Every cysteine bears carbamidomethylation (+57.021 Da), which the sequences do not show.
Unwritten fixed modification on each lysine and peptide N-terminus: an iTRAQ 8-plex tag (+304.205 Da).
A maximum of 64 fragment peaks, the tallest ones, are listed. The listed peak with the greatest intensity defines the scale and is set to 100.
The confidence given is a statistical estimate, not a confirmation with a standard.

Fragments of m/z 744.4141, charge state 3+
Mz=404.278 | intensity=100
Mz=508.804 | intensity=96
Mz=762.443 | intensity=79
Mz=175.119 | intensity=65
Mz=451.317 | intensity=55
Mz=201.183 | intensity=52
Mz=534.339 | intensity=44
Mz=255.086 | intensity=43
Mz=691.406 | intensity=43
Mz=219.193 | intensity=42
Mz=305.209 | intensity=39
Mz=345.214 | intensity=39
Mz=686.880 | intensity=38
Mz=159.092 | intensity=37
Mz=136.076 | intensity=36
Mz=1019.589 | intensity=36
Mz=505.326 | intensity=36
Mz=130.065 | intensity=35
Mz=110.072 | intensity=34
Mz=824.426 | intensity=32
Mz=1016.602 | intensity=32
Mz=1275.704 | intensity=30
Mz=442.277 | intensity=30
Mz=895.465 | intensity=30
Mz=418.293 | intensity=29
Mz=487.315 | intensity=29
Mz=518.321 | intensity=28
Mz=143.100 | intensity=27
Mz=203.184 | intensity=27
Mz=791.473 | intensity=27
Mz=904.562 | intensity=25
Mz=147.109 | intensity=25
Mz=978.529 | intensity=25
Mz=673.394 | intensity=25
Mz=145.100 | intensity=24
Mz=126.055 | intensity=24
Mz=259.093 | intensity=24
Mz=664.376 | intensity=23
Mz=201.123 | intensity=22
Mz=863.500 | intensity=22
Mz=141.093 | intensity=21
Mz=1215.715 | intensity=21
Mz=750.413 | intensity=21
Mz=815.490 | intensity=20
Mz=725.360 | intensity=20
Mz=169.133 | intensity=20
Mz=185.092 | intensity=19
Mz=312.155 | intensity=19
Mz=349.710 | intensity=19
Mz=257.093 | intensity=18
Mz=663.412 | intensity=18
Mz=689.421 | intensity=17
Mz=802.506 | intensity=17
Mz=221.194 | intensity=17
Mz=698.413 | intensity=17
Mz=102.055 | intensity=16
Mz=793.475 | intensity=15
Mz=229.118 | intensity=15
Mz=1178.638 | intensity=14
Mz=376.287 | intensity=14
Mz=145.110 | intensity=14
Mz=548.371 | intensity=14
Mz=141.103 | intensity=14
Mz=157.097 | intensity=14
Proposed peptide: VTWAPPPSIDLTN(+0.98)FLVR
Assignment confidence: 0.98
Mods: deamidation on N13
Formula: C98[13C]7H163N24[15N]O28
Explained intensity: 33%
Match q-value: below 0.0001
Source protein: Fibronectin (FN1, P02751)
Protein positions: 1376-1392
Species: Homo sapiens
Measured neutral mass: 2230.220 Da
Residues the ladder does not order: S8-I9, T12-N13, F14-V16
Fragment matches:
175.119 y1
534.339 y4
750.413 y6
863.500 y7
978.529 y8
1178.638 y10
1275.704 y11
686.880 y12++
404.278 b1
505.326 b2
691.406 b3
762.443 b4
487.315 b2-H2O
673.394 b3-H2O
376.287 a1
663.412 a3
159.092 imm. W

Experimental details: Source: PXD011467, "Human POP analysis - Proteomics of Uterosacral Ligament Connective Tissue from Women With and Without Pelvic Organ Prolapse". Material from Homo sapiens was analysed. Conditions of this sample: material: uterosacral ligament connective tissue. Protease used: trypsin. Which instrument? Q Exactive.